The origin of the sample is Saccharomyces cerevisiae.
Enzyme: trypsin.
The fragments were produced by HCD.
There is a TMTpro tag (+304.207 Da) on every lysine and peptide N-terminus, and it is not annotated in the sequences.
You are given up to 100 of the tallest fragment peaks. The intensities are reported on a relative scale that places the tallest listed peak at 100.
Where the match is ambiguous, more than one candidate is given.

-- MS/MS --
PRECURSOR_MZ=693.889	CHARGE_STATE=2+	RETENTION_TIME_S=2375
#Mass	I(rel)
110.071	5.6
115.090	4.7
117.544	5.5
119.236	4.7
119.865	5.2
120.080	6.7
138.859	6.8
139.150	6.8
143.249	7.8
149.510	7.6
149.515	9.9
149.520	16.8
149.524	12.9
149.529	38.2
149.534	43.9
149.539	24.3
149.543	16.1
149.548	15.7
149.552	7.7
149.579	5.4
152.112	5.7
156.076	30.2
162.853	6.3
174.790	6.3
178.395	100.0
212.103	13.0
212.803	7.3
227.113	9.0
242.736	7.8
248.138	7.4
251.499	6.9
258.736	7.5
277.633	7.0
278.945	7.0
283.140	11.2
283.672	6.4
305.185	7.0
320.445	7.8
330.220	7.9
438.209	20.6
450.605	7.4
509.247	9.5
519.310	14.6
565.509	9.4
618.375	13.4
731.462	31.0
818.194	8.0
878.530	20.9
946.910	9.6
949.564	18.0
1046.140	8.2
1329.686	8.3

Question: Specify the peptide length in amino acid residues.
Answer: It contains 10 residues.

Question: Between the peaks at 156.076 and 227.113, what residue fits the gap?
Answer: A gap of 71.037 fits alanine (A), residue mass 71.037.

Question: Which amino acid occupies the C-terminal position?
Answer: Histidine, symbol H.

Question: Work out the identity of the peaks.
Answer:
immonium H 110.071
immonium F 120.080
y1+ 156.076
y2+ 227.113
int(APN) 283.140
y4+ 438.209
y5+ 509.247
b2+ 519.310
b3+ 618.375
b4+ 731.462
b5+ 878.530
b6+ 949.564

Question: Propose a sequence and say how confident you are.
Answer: VDVLFAPNAH
ID confidence: 0.99